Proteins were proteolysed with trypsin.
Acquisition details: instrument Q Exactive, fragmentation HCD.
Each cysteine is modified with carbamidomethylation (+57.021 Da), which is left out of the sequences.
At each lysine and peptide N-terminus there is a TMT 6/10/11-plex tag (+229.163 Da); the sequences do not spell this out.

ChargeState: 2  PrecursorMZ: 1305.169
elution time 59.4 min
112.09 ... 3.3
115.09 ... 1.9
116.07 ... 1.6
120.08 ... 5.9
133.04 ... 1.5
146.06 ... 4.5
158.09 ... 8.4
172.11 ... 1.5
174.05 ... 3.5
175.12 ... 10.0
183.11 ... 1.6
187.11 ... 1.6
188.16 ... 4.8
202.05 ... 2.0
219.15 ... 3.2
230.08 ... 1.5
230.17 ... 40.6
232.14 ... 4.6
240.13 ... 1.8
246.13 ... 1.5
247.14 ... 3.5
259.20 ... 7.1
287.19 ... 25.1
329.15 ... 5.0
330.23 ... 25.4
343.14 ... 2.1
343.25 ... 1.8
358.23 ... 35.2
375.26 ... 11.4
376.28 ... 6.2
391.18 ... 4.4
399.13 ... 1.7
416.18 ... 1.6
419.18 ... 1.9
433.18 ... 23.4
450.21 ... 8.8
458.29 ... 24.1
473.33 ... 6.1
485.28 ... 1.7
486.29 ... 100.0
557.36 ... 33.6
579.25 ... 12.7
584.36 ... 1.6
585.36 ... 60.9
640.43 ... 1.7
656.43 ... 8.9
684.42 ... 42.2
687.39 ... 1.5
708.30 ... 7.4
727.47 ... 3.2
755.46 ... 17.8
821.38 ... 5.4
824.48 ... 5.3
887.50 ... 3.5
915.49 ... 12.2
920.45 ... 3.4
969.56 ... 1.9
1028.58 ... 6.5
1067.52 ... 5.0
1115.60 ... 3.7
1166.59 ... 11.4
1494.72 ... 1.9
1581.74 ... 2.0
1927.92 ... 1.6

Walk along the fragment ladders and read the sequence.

The precursor has m/z 1305.169 and charge 2+, which gives a neutral mass of 2608.323 Da.

Reading the y ions from the C-terminus, with water plus a proton (19.018) as the start:
y1 175.12: +156.10 = R
y2 232.14: +57.02 = G
y? 450.21: +218.07 = maybe A + M(+15.99), or M + S; order not shown
y? 579.25: +129.04 = E
y? 708.30: +129.05 = E
y? 821.38: +113.08 = L/I
y? 920.45: +99.07 = V
y? 1067.52: +147.07 = F
y? 1166.59: +99.07 = V
y? 1494.72: +328.13 = an open gap
Final y -> MH+: 1114.61 = an open gap

b ladder, starting at 1.007 for a proton, read from the N-terminus:
b1 287.19: +286.18 = G with the terminal +229.16
b2 358.23: +71.04 = A
b3 486.29: +128.06 = Q
b4 585.36: +99.07 = V
b5 684.42: +99.06 = V
b6 755.46: +71.04 = A
b7 915.49: +160.03 = C(+57.02)
b8 1028.58: +113.09 = L/I
b9 1115.60: +87.02 = S

These singly charged ions give only part of the sequence: GAQVVACLS<328.13>VFVLEE<218.07>GR. L = Leu or Ile.

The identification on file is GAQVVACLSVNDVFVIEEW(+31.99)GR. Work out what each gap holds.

328.13 = VND (calculated 328.138)
218.07 = W(+31.99) (calculated 218.069)
The whole peptide comes to 2608.316 Da, against 2608.323 measured.

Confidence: very likely
Assigned peaks: R-NH3 immonium = 112.09, F immonium = 120.08, C(cam) immonium = 133.04, y1-NH3 = 158.09, y1 = 175.12, SV internal = 187.11, VF-CO internal = 219.15, ND internal = 230.08, cleaved tag = 230.17, y2 = 232.14, VF internal = 247.14, a1 = 259.20, b1 = 287.19, VND internal = 329.15, a2 = 330.23, b2 = 358.23, SVND internal = 416.18, y3-NH3 = 433.18, y3 = 450.21, a3 = 458.29, b3 = 486.29, a4 = 557.36, y4 = 579.25, b4 = 585.36, a5 = 656.43, b5 = 684.42, y5 = 708.30, a6 = 727.47, b6 = 755.46, y6 = 821.38, a7 = 887.50, b7 = 915.49, y7 = 920.45, b8 = 1028.58, y8 = 1067.52, b9 = 1115.60, y9 = 1166.59, y12 = 1494.72